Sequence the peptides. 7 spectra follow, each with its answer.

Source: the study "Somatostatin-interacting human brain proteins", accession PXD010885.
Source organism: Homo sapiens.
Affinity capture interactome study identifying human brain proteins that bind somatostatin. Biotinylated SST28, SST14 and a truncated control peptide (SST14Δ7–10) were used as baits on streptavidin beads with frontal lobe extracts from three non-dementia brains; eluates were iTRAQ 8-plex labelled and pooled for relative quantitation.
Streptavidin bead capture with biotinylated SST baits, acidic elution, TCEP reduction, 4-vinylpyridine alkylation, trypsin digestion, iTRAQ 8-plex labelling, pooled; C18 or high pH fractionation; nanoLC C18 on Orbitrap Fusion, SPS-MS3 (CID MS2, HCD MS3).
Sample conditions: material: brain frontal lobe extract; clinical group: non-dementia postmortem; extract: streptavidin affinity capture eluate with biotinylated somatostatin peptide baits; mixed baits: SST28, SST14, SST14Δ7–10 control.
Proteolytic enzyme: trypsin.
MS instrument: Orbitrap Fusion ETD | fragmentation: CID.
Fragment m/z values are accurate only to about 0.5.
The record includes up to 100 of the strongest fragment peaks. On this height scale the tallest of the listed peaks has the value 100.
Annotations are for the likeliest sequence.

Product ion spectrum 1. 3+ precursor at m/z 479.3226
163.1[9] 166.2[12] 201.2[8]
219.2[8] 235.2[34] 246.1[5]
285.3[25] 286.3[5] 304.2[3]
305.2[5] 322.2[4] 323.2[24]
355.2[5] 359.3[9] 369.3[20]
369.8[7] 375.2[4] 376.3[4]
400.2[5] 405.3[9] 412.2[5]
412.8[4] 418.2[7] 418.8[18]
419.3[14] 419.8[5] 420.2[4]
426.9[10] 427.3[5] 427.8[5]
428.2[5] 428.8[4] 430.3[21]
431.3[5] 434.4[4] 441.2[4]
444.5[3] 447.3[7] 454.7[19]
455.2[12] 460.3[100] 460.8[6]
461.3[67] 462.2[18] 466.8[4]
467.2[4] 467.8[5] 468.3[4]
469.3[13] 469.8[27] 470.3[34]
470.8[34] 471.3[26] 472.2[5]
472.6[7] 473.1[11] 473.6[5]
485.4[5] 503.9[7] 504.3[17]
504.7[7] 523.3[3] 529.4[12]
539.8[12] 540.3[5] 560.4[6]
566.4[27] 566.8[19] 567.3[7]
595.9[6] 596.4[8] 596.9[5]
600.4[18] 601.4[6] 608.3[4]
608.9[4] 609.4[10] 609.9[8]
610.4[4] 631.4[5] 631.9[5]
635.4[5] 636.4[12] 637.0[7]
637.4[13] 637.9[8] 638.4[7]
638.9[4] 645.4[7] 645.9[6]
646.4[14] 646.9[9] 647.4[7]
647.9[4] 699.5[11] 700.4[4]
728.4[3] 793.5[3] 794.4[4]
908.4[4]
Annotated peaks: y2 = 246.1; y3 = 359.3; b1++ = 369.3; y4 = 430.3; y4 M+1 = 431.3; b4++ = 504.3; y5 = 529.4; b5++ = 539.8; b6++ = 596.4; y7 = 699.5; y7 M+1 = 700.4
Assignment: (+304.21)-K(+304.21)GLVALAR
Est. probability: 90%

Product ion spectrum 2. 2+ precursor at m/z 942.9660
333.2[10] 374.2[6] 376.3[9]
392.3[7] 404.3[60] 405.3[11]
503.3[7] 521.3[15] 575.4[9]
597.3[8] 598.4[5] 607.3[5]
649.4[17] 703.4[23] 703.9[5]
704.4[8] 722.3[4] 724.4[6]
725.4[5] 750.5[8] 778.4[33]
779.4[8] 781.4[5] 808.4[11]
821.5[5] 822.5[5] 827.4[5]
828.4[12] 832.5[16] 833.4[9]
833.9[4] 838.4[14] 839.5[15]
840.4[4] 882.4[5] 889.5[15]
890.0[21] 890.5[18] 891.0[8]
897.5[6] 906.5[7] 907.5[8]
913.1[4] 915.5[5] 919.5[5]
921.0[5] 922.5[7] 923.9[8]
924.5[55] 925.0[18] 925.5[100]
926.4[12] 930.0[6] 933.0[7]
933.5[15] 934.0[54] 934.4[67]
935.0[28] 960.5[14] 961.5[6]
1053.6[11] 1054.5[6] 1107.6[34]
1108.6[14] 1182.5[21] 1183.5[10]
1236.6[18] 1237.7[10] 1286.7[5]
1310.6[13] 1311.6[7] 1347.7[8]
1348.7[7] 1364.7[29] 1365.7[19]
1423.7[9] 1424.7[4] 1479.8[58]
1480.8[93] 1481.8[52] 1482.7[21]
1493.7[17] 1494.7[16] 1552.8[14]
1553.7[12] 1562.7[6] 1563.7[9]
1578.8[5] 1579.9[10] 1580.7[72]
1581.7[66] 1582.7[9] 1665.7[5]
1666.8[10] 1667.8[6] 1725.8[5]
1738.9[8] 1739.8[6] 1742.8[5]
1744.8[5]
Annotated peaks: y3 = 333.2; b1 = 392.3; b2-H2O = 503.3; b2 = 521.3; y5 = 575.4; b3 = 649.4; y6 = 703.4; a4 = 750.5; b4 = 778.4; b4 M+1 = 779.4; y7 = 832.5; y7 M+1 = 833.4; a5 = 897.5; b5-H2O = 907.5; b5 = 925.5; b5 M+1 = 926.4; precursor-H2O++ = 934.4; y8 = 960.5; y8 M+1 = 961.5; b6 = 1053.6; b6 M+1 = 1054.5; y9 = 1107.6; y9 M+1 = 1108.6; b7 = 1182.5; b7 M+1 = 1183.5; y10 = 1236.6; y10 M+1 = 1237.7; b8 = 1310.6; b8 M+1 = 1311.6; y11-NH3 = 1347.7; y11-NH3 M+1 = 1348.7; y11 = 1364.7; y11 M+1 = 1365.7; b9 = 1423.7; b9 M+1 = 1424.7; y12 = 1493.7; y12 M+1 = 1494.7; b10 = 1552.8; b10 M+1 = 1553.7
Assignment: (+304.21)-SEQEFQEQLESAR
Est. probability: 99%

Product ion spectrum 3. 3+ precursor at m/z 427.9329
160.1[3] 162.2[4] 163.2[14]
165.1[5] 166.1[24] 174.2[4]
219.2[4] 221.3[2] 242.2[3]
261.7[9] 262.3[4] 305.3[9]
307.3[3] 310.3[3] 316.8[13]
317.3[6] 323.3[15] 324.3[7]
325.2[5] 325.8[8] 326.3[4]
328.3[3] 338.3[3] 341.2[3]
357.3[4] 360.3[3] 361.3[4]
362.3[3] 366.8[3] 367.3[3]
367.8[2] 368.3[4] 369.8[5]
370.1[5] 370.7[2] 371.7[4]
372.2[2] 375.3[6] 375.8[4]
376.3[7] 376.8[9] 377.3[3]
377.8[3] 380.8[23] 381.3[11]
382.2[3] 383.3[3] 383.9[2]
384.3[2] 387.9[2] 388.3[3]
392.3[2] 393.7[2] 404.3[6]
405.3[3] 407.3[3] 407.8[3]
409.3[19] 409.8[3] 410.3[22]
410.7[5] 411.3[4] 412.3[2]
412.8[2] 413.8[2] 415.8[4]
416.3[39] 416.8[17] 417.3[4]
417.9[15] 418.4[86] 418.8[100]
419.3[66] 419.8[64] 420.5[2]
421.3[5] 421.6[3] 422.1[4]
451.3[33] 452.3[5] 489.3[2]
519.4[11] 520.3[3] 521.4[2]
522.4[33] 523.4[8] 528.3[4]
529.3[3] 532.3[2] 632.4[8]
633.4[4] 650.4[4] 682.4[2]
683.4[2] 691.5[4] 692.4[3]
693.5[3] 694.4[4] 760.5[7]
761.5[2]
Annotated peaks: y2++ = 261.7; b3++ or y4-H2O++ = 316.8; b5++ = 380.8; b6++ = 416.3; y1 = 451.3; y1 M+1 = 452.3; b2 = 519.4; b2 M+1 = 520.3; y2 = 522.4; y2 M+1 = 523.4; b3 = 632.4; y4 = 650.4; b5 = 760.5; b5 M+1 = 761.5
Assignment: (+304.21)-DVLGAAK(+304.21)
Est. probability: 90%

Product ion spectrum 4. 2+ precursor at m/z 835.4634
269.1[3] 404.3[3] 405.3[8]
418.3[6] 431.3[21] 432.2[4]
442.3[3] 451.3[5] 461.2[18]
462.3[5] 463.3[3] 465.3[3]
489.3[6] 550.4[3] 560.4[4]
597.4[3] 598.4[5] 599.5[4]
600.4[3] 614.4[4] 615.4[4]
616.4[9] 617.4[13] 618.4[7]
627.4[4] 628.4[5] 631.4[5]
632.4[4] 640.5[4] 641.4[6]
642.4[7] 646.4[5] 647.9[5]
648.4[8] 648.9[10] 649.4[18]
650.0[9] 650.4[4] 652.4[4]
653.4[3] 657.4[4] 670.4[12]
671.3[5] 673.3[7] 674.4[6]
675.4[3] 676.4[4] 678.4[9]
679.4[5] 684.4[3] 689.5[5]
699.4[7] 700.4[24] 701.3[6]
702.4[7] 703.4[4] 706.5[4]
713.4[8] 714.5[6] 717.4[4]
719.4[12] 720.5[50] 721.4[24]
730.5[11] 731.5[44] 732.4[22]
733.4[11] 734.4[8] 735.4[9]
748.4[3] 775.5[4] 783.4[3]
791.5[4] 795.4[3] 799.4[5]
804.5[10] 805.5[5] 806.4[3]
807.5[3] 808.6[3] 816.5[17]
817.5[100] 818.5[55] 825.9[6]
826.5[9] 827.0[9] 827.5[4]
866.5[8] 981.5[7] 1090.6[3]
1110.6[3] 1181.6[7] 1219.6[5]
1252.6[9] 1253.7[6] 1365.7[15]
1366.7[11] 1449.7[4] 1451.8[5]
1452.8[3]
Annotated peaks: b1 = 418.3; y1 = 451.3; a2 = 461.2; b2 = 489.3; b3 = 560.4; y3-H2O = 676.4; b4 = 689.5; y4 = 795.4; b5 = 804.5; b5 M+1 = 805.5; precursor-H2O++ = 826.5; y5 = 866.5; y6 = 981.5; b8 = 1090.6; y7 = 1110.6; y8 = 1181.6; b9 = 1219.6; y9 = 1252.6; y9 M+1 = 1253.7
Assignment: (+304.21)-LAAEDATNEK(+304.21)
Est. probability: 90%

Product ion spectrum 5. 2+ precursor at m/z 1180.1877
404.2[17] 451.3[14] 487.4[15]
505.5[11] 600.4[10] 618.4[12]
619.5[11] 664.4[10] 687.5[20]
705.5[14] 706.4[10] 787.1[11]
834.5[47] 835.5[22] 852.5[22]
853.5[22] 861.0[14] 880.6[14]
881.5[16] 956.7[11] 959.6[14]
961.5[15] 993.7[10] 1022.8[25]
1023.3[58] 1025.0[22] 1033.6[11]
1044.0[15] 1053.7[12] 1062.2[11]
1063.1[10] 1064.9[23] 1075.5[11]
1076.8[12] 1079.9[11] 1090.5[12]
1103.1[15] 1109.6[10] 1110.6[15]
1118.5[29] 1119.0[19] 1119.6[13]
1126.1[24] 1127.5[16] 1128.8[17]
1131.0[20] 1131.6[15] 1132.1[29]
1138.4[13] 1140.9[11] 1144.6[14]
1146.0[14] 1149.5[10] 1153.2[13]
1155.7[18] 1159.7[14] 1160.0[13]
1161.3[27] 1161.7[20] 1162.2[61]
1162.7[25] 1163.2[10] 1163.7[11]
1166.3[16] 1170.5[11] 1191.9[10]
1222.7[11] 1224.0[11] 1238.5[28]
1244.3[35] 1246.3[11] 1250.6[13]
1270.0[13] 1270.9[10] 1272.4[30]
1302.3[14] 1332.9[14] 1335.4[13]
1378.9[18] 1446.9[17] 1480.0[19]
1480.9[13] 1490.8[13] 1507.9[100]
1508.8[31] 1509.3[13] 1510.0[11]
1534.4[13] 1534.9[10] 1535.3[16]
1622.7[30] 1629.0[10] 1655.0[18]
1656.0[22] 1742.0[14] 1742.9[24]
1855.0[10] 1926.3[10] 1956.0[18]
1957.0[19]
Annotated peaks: b1 = 404.2; y1 = 451.3; b2-H2O = 487.4; b2 = 505.5; b3-H2O = 600.4; b3 = 618.4; b4-H2O = 687.5; b4 = 705.5; b5-H2O = 834.5; b5-H2O M+1 = 835.5; b5 = 852.5; y6 = 880.6; y8 = 1109.6; y9 = 1222.7; b9 = 1250.6; b10 = 1378.9; y12-NH3 = 1490.8; y12 = 1507.9; y12 M+1 = 1508.8; y13 = 1655.0; y13 M+1 = 1656.0; y14 = 1742.0; y15 = 1855.0; y16 = 1956.0; y16 M+1 = 1957.0
Assignment: (+304.21)-VTLSFPSTLQTGTGTLK(+304.21)
Est. probability: 99%

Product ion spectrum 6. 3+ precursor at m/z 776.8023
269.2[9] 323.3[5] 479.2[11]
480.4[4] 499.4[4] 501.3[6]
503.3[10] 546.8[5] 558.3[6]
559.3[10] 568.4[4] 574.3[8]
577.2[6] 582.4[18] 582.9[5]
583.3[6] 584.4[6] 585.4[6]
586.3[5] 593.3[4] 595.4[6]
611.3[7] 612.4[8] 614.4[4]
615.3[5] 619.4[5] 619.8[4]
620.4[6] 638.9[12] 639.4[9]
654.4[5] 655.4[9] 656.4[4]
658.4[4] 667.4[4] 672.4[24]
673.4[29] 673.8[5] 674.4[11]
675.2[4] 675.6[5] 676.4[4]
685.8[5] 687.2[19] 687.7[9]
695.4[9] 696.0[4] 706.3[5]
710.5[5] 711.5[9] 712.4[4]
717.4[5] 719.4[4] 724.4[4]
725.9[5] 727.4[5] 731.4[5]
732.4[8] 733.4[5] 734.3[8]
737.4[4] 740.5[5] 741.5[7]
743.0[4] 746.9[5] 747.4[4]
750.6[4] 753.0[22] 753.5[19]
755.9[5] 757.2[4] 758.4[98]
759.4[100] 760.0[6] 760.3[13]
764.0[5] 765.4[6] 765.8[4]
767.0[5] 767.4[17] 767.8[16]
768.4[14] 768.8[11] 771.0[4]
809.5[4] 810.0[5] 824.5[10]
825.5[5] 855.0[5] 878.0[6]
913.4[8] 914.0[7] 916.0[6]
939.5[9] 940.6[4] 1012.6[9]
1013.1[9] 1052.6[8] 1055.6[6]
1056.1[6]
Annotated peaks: y5 = 503.3; b5++ = 582.4; b6++ = 638.9; b7++ or b14+++ = 695.4; y7 = 711.5; y7 M+1 = 712.4; b1 = 737.4; b8++ = 753.0; y8 = 824.5; y8 M+1 = 825.5; y9 = 939.5; y9 M+1 = 940.6; y10 = 1052.6
Assignment: (+304.21)-K(+304.21)LNQALLDLHALGSAR
Est. probability: 99%

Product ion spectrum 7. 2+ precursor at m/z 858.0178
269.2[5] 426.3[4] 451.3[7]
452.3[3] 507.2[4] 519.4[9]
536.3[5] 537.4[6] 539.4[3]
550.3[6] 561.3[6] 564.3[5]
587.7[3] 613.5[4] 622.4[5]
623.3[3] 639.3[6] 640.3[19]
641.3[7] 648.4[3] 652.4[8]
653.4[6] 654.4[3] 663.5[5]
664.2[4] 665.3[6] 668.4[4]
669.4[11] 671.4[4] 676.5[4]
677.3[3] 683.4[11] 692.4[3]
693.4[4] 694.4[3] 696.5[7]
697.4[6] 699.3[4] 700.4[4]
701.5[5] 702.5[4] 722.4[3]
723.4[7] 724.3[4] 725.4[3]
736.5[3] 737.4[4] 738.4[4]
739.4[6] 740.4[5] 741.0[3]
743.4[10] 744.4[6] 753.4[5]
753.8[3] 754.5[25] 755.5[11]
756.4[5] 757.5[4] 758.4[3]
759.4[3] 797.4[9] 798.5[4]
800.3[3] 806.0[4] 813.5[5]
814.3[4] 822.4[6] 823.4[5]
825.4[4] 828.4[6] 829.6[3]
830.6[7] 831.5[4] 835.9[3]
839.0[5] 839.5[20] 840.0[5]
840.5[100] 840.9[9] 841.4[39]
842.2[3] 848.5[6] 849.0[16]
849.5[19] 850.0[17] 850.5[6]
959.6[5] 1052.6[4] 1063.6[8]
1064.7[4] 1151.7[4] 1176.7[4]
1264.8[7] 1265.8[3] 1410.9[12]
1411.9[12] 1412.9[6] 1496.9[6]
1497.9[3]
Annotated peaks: y1 = 451.3; y1 M+1 = 452.3; b2 = 539.4; y2 = 564.3; b3 = 652.4; y3 = 663.5; b4 = 739.4; a5 = 839.5; y5 = 848.5; precursor-H2O++ = 849.0; precursor-NH3++ = 850.0; y6-NH3 = 959.6; b7 = 1052.6; y7 = 1063.6; y7 M+1 = 1064.7; b8 = 1151.7; y8 = 1176.7; b9 = 1264.8; b9 M+1 = 1265.8
Assignment: (+304.21)-SFLSQGQVLK(+304.21)
Est. probability: 90%